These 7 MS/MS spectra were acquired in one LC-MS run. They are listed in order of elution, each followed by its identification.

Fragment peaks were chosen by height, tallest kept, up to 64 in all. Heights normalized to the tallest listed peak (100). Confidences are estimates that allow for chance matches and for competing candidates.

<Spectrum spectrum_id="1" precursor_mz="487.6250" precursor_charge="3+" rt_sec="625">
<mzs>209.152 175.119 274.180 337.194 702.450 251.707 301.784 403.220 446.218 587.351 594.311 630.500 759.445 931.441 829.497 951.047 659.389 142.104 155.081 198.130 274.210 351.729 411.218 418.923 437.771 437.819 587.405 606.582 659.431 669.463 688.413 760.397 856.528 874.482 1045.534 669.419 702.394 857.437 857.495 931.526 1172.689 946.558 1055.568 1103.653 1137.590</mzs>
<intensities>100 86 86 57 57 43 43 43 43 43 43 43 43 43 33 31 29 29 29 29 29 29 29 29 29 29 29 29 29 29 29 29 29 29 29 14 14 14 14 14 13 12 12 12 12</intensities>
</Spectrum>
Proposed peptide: [iTRAQ4plex]-K[iTRAQ4plex]IGDATALEVR
Chance of being right: 90%
Alternatives: n/a
Fragment ions: y1+ at 175.119; b4++ at 351.729; b6++ at 437.771; y5+ at 587.351; b3+ at 587.405; y6+ at 688.413; b4+ at 702.450; y7+ at 759.445; b6-H2O+ at 856.528; y8-NH3+ at 857.437; b6-NH3+ at 857.495; y8+ at 874.482

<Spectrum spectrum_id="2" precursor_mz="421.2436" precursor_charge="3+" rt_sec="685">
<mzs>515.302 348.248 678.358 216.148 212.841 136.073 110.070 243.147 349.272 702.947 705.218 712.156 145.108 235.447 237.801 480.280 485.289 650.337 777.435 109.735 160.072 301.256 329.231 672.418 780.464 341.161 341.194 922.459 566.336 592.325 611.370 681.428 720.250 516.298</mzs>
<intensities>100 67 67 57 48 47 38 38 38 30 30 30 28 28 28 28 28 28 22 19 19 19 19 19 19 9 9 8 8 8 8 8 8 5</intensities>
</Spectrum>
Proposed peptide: [iTRAQ4plex]-ALADYVHGK[iTRAQ4plex]
Chance of being right: 95%
Alternatives: n/a
Fragment ions: H immonium at 110.070; Y immonium at 136.073; tag ion at 145.108; b1+ at 216.148; y3++ at 243.147; b2+ at 329.231; y3+ at 485.289; b4+ at 515.302; b5+ at 678.358; b6+ at 777.435

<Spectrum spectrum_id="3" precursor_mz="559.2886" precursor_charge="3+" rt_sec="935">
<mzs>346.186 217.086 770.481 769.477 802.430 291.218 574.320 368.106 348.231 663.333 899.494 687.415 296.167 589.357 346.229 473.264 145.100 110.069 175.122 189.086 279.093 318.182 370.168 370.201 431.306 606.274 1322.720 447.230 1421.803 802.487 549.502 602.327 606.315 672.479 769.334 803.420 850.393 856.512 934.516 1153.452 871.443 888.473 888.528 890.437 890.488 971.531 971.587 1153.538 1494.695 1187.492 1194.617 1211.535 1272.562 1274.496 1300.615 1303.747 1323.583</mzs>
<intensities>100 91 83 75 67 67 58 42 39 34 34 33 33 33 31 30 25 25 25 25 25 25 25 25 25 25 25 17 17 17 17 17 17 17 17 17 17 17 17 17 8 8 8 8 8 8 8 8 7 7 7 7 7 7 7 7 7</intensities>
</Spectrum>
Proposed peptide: [iTRAQ4plex]-GGSPYGNPDITNLAR
Chance of being right: 99%
Alternatives: n/a
Fragment ions: y1+ at 175.122; b3+ at 346.186; y5+ at 574.320; b6+ at 663.333; y6+ at 687.415; y7+ at 802.430; y8+ at 899.494; b12-NH3+ at 1300.615

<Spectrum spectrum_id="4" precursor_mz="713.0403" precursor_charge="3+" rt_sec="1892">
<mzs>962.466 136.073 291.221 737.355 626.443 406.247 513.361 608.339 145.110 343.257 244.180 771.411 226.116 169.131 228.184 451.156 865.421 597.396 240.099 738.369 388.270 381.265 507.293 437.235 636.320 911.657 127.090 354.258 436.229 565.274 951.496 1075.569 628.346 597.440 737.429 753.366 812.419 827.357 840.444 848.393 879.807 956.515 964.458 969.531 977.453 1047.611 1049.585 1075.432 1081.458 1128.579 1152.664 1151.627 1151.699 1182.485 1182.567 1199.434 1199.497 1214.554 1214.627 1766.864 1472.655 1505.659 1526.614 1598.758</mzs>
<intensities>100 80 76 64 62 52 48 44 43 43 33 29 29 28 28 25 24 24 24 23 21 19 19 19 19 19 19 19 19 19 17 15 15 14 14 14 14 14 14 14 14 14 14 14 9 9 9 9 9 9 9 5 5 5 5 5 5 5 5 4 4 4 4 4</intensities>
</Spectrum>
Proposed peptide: [iTRAQ4plex]-VVIGLYGDDVPQTAENFR
Chance of being right: 99%
Alternatives: n/a
Fragment ions: Y immonium at 136.073; tag ion at 145.110; b1+ at 244.180; y3+ at 436.229; b4+ at 513.361; y4+ at 565.274; b5+ at 626.443; y5+ at 636.320; y6+ at 737.355; y7-NH3+ at 848.393; y7+ at 865.421; y8+ at 962.466

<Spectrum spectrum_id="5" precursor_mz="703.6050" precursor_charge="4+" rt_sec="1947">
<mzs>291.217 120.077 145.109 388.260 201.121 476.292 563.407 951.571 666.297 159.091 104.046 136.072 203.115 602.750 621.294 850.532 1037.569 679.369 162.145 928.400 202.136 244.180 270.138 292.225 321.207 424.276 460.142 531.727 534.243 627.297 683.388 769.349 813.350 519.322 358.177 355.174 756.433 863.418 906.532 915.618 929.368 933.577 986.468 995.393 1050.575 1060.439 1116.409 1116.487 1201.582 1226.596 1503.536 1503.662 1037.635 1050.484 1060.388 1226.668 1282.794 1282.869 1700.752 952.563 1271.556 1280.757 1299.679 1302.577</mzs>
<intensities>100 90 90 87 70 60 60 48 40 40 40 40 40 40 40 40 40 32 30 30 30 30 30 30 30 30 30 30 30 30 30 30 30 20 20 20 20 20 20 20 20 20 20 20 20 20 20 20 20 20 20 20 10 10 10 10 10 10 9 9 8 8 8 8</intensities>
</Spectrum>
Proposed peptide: [iTRAQ4plex]-YEDNFDSTSNLTVMVTATDK[iTRAQ4plex]K[iTRAQ4plex]
Chance of being right: 90%
Alternatives: n/a
Fragment ions: tag ion at 145.109; y1+ at 291.217; y6++ at 476.292; b3-H2O+ at 534.243; y2+ at 563.407; b4+ at 666.297; b5+ at 813.350; y5+ at 850.532; b6+ at 928.400; y6-H2O+ at 933.577; y6+ at 951.571; b8+ at 1116.487; y9+ at 1280.757

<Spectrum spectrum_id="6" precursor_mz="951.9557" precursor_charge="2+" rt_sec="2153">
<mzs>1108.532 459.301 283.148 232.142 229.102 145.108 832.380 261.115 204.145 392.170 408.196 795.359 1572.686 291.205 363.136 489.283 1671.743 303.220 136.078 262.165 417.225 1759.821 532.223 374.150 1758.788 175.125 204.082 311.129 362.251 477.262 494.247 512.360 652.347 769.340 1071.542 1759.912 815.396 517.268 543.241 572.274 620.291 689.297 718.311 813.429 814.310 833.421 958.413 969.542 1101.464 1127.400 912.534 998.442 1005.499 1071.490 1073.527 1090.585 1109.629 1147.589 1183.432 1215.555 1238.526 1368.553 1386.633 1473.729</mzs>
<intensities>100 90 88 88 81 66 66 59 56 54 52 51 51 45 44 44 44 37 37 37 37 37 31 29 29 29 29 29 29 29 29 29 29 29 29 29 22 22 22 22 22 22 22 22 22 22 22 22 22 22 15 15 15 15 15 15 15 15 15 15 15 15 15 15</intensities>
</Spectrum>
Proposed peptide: [iTRAQ4plex]-SVGEYDYLPYFYSR
Chance of being right: 90%
Alternatives: n/a
Fragment ions: Y immonium at 136.078; tag ion at 145.108; a1+ at 204.145; b1+ at 232.142; a2+ at 303.220; b4+ at 517.268; y4+ at 572.274; y5-NH3+ at 718.311; b6+ at 795.359; y6+ at 832.380; b7+ at 958.413; b8+ at 1071.490; y8+ at 1108.532; y10+ at 1386.633; y12+ at 1572.686; y13+ at 1671.743

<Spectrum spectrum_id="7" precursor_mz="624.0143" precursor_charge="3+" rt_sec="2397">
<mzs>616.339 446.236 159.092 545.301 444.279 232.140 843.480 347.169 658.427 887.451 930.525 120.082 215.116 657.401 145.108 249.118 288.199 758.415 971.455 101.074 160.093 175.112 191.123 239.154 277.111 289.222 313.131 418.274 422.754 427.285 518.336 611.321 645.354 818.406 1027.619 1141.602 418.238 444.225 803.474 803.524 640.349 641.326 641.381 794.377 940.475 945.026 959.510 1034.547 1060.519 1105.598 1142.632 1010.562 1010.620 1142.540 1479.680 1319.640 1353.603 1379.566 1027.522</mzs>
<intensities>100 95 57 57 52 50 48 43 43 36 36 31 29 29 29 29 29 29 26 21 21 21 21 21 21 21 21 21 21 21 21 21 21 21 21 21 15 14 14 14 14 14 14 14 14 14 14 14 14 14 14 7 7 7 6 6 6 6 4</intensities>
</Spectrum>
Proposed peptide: [iTRAQ4plex]-DSVVALGGPSWNVLVGR
Chance of being right: 99%
Alternatives: n/a
Fragment ions: tag ion at 145.108; W immonium at 159.092; y2-NH3+ at 215.116; y2+ at 232.140; b2+ at 347.169; a3+ at 418.238; b3+ at 446.236; b4+ at 545.301; b5+ at 616.339; y6+ at 657.401; b8+ at 843.480; y8+ at 930.525; y11+ at 1141.602

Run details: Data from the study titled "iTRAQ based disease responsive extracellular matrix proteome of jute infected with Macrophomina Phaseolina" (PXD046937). The sample was taken from Corchorus olitorius. The study asks how the extracellular matrix (cell wall) proteome of jute seedlings changes over time after infection with the stem rot fungus Macrophomina phaseolina. An uninfected control and samples taken at 24, 48 and 96 hours post infection were labelled with iTRAQ 4-plex, pooled, split by SCX into eight fractions and analysed by LC-MS/MS, with four biological replicates described. Experimental condition: run type: fraction series; material: seedling extracellular matrix; extract: CaCl2-extracted cell wall proteins; itraq mix: uninfected control (114), Macrophomina phaseolina infected 24 h (115), 48 h (116), 96 h (117); fraction: SCX fraction 4. enzyme=trypsin. Instrument of acquisition: TripleTOF 6600.